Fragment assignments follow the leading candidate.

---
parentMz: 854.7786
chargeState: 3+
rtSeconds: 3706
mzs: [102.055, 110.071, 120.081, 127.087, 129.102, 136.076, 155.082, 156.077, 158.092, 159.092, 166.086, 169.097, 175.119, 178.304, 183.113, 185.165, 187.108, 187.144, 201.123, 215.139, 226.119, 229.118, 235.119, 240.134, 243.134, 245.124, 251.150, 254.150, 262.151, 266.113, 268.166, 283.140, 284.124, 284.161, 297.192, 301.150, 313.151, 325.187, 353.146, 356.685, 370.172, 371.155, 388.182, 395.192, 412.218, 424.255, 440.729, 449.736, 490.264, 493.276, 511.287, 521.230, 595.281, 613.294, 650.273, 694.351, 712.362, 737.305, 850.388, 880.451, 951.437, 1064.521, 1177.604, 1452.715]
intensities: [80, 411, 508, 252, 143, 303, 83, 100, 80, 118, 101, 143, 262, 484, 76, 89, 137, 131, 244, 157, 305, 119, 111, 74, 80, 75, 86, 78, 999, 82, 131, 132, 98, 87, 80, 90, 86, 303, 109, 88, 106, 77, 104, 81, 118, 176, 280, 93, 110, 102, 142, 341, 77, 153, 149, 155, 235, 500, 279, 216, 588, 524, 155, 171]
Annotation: 102.06: a1; 158.09: y1-NH3; 169.10: int. VS-H2O; 175.12: y1; 183.11: int. IS-H2O; 187.11: int. VS; 187.14: int. TL-CO; 201.12: int. IS; 215.14: int. TL; 226.12: int. PQ; 245.12: y2-NH3; 262.15: y2; 283.14: b2-H2O; 284.12: b2-NH3; 301.15: b2; 313.15: int. SPQ; 325.19: int. PQV; 356.69: b6²⁺; 370.17: b3-H2O; 371.16: b3-NH3; 388.18: b3; 412.22: int. SPQV; 424.26: int. PQVV; 440.73: b8-H2O²⁺; 449.74: b8²⁺; 490.26: b9-H2O²⁺; 511.29: int. PQVVS; 521.23: y5; 595.28: b5-H2O; 613.29: b5; 650.27: y6; 694.35: b6-H2O; 712.36: b6; 737.31: y7; 850.39: y8; 880.45: b8-H2O; 951.44: y9; 1064.52: y10; 1177.60: y11; 1452.72: y14
Candidates, best first:
- EK[+43.0058]SPQVVSVISSTLITLSEGSDSR: likely, 65%
- [+43.0058]-EKSPQVVSVISSTLITLSEGSDSR: unlikely, 25%

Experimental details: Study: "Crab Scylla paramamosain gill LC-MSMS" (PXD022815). The sample was sourced from Scylla paramamosain. Protease: trypsin. Instrument and fragmentation method: Orbitrap Fusion Lumos, HCD.